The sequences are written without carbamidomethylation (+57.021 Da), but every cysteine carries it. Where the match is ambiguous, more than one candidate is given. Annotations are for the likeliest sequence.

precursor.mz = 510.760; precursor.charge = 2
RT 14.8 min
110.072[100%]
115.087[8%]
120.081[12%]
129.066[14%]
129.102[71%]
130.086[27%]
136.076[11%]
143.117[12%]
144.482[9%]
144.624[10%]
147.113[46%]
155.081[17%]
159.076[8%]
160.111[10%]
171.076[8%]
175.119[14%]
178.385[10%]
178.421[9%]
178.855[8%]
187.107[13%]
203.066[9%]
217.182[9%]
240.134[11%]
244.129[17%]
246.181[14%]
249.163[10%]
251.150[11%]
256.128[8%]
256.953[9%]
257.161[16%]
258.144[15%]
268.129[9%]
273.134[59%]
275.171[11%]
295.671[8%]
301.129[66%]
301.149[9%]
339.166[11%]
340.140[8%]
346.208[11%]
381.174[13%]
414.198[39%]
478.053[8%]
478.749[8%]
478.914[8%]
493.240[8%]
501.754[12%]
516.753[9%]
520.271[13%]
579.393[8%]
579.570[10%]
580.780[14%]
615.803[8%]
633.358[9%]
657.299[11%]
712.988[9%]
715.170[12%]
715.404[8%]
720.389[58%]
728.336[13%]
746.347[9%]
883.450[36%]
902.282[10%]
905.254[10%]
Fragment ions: y1 (147.113), y2 (275.171), y3 (346.208), y5 (520.271), y6 (633.358), y7 (720.389), y8 (883.450), b2 (301.129), b7 (746.347), y1-H2O (129.102), y1-NH3 (130.086), y2-H2O (257.161), y2-NH3 (258.144), b6-H2O (657.299), b7-H2O (728.336), a2 (273.134), p-H2O^2 (501.754), internal SA (159.076), immonium H (110.072), immonium Y (136.076)
Top hit: HYSISSAQK [confident]
Mods: none
Elemental formula: C44H69N13O15
Monoisotopic mass: 1019.5036 Da
Share of listed intensity explained: 56%
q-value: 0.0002
Source protein: assimilatory sulfite reductase (NADPH) (A0A0F7SGE2)

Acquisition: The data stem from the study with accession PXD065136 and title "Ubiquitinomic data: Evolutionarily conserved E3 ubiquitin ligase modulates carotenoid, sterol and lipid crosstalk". Source species: Phaffia rhodozyma. The sample: strain: CBS 6938; genotype: wild type; material: cells; time: 12 h culture; extract: K-ε-GG ubiquitin remnant peptide enrichment. Protein digestion was performed with trypsin. Note that the data were acquired on Q Exactive HF-X with HCD fragmentation.